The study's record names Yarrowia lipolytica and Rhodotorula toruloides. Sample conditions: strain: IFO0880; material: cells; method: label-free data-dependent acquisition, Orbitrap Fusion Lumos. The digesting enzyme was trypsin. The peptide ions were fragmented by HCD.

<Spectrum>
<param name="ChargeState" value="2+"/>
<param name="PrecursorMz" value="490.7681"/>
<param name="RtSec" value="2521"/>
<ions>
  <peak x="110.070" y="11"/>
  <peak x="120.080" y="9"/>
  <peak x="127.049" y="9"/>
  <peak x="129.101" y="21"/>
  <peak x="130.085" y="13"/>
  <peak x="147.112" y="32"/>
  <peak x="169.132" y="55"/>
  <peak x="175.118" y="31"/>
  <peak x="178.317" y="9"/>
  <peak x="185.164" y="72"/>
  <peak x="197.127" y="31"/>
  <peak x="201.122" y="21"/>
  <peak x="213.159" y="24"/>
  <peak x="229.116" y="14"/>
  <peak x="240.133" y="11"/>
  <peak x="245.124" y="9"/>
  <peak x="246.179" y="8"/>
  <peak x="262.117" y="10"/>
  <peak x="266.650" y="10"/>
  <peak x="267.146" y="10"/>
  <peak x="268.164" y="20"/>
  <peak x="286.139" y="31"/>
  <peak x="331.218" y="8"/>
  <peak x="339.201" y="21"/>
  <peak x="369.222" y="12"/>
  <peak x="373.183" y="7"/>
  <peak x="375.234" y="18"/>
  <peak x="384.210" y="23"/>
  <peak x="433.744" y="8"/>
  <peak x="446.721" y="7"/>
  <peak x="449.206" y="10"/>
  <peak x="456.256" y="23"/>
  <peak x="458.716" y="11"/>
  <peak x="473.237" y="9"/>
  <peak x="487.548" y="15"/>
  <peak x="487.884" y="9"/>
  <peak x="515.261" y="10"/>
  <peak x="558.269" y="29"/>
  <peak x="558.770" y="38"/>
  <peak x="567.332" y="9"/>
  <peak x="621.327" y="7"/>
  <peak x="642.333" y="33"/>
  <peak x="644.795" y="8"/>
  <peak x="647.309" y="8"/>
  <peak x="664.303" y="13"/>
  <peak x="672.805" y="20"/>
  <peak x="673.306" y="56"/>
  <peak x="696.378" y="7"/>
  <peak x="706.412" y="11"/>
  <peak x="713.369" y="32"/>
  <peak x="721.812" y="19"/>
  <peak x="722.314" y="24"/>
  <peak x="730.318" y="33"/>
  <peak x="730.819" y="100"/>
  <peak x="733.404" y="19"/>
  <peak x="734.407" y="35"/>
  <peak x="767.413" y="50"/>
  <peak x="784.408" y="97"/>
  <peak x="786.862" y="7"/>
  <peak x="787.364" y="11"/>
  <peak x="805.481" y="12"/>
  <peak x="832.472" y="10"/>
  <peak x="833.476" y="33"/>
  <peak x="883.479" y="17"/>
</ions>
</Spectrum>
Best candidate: PVAAWSPPR
Confidence in the match: firm
Close rivals: -
Molecular formula: C46H69N13O11
Bond coverage: 7 of 8
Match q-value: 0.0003
Neutral mass: 979.522 Da
Annotated peaks: 784.408 (y7); 169.132 (a2); 642.333 (y5); 713.369 (y6); 197.127 (b2); 175.118 (y1); 456.256 (y4); 339.201 (b4); 268.164 (b3); 883.479 (y8); 369.222 (y3)